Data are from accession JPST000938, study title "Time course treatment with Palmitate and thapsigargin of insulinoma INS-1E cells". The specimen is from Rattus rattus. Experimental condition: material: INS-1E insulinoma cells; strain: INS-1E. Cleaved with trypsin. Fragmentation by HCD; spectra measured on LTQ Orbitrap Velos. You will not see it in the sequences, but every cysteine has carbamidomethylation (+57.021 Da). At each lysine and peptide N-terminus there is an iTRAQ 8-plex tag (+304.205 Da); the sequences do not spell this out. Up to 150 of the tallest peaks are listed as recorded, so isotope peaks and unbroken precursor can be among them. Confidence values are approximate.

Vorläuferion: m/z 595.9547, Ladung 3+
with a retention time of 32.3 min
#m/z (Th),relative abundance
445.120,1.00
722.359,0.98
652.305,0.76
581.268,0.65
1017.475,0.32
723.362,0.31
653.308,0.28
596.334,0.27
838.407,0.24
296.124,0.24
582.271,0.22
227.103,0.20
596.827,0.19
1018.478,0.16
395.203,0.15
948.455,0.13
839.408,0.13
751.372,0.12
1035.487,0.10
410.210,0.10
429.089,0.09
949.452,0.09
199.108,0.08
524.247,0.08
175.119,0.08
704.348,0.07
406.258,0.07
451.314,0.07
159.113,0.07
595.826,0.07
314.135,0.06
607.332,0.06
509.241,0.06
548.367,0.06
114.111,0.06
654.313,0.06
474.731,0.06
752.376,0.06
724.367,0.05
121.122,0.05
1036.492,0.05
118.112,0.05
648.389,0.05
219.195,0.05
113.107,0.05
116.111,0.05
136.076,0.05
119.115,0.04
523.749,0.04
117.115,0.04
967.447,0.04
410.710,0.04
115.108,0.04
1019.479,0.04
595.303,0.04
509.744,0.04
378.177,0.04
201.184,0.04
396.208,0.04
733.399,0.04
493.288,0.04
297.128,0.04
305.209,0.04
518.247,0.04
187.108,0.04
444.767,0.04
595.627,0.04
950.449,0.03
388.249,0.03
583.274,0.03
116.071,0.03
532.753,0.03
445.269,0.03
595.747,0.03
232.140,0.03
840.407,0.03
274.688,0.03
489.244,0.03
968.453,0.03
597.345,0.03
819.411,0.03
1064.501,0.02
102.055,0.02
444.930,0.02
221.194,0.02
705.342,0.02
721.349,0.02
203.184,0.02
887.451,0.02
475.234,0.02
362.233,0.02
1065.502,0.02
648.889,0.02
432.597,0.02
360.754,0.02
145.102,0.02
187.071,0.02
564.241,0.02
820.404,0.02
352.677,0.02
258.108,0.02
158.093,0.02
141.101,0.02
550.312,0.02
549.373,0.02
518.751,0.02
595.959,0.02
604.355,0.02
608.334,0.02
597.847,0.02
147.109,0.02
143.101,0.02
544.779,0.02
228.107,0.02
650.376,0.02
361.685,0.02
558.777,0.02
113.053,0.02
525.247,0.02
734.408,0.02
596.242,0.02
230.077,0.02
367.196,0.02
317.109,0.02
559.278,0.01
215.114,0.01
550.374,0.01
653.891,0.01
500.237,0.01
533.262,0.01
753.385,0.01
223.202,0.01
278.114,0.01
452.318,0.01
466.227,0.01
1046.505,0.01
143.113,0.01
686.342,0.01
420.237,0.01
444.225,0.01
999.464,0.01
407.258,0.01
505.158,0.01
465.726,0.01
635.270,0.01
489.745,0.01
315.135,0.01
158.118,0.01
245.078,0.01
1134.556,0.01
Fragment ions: y1 (175.119), y2 (232.140), y3 (395.203), y4 (524.247), y5 (581.268), y6 (652.305), y7 (751.372), y8 (838.407), y9 (967.447), y10 (1064.501), y10^2 (532.753), b1 (406.258), b2 (493.288), b3 (550.312), b4 (607.332), b5 (722.359), b6 (819.411), b7 (948.455), b8 (1035.487), b9 (1134.556), y1-NH3 (158.093), y2-NH3 (215.114), y3-NH3 (378.177), y5-NH3 (564.241), y10-H2O^2 (523.749), b5-H2O (704.348), b8-H2O (1017.475), precursor^3 (595.959), internal SV-CO (159.113), internal GE (187.071), internal SV (187.108), internal PE-CO (199.108), internal PE (227.103), internal GGD (230.077), internal AGE (258.108), internal PES-H2O (296.124), internal PES (314.135), internal SGGD (317.109), immonium E (102.055), immonium Y (136.076), intact tag (305.209), tag reporter (113.107), tag reporter (114.111), tag reporter (115.108), tag reporter (116.111), tag reporter (117.115), tag reporter (118.112), tag reporter (119.115), tag reporter (121.122), internal PE 13C (228.107), internal PES-H2O 13C (297.128), internal PES 13C (315.135), y3 13C (396.208), b1 13C (407.258), y4 13C (525.247), y10^2 13C (533.262), y5 13C (582.271), y5 13C2 (583.274), b4 13C (608.334), y6 13C (653.308), y6 13C2 (654.313), b5-H2O 13C (705.342), b5 13C (723.362), b5 13C2 (724.367), y7 13C (752.376), y7 13C2 (753.385), b6 13C (820.404), y8 13C (839.408), y8 13C2 (840.407), b7 13C (949.452), b7 13C2 (950.449), y9 13C (968.453), b8-H2O 13C (1018.478), b8-H2O 13C2 (1019.479), b8 13C (1036.492), y10 13C (1065.502)
Match: TSGGDPESVAGEYGR, secure, 99%
Mods: only the fixed ones
Elemental formula: C67[13C]7H116N21[15N]O29
Theoretical neutral mass: 1784.8484 Da
Explained intensity: 68%
Bond coverage: 14 of 14
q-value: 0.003
Protein match: Eukaryotic translation initiation factor 3 subunit L (Eif3l, A0A8I5ZLD0)
Residues whose order the peaks leave open: none